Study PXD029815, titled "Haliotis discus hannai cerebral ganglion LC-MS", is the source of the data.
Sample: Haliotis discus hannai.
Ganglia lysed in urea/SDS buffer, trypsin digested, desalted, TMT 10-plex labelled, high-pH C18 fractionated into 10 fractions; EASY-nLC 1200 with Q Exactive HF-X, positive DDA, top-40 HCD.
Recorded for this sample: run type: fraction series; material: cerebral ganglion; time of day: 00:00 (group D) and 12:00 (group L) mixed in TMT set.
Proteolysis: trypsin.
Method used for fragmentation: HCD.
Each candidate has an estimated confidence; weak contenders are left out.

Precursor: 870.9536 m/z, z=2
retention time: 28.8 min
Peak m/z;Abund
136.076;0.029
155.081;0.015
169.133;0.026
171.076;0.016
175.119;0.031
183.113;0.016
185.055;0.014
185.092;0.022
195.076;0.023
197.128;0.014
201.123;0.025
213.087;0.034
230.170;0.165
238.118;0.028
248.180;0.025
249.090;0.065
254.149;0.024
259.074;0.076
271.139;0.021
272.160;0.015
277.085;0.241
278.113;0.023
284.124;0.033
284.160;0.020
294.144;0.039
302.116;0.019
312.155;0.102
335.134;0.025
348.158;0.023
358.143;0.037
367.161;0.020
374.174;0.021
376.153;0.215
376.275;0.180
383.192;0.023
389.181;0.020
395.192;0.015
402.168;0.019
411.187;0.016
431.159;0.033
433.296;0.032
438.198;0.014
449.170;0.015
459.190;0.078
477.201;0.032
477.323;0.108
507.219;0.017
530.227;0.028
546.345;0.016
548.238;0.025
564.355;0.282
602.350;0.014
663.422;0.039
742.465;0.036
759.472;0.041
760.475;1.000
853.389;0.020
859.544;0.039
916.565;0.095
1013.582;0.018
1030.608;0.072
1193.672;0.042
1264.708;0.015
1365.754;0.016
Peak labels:
* 376.275 = y1+
* 477.323 = y2+
* 564.355 = y3+
* 663.422 = y4+
* 760.475 = y5+
* 859.544 = y6+
* 916.565 = y7+
* 1030.608 = y8+
* 1193.672 = y9+
* 1264.708 = y10+
* 1365.754 = y11+
* 277.085 = b2+
* 376.153 = b3+
* 477.201 = b4+
* 548.238 = b5+
* 546.345 = y3-H2O+
* 742.465 = y5-H2O+
* 1013.582 = y8-NH3+
* 213.087 = b2-CH4SO+
* 259.074 = b2-H2O+
* 312.155 = b3-CH4SO+
* 358.143 = b3-H2O+
* 459.190 = b4-H2O+
* 530.227 = b5-H2O+
* 249.090 = a2+
* 348.158 = a3+
* 169.133 = internal VP-CO
* 183.113 = internal VT-H2O
* 197.128 = internal VP
* 201.123 = internal VT
* 254.149 = internal GVP
* 271.139 = internal NGV
* 272.160 = internal VTA
* 278.113 = internal YN
* 284.160 = internal PVS
* 335.134 = internal YNG
* 136.076 = imm. Y
* 230.170 = cleaved tag
Proposed peptide: M[+15.9949]EVTAYNGVPVSTK[+229.1629]
Probability correct: 0.99
PTMs: oxidation on M1 and a TMT 6/10/11-plex tag on K14 | Formula: C73[13C]4H126N17[15N]O25S | Calculated mass: 1739.8967 Da | Error: -2.3 ppm | Explained intensity: 85% | Measured neutral mass: 1739.893 Da | Order taken from the database: M1-E2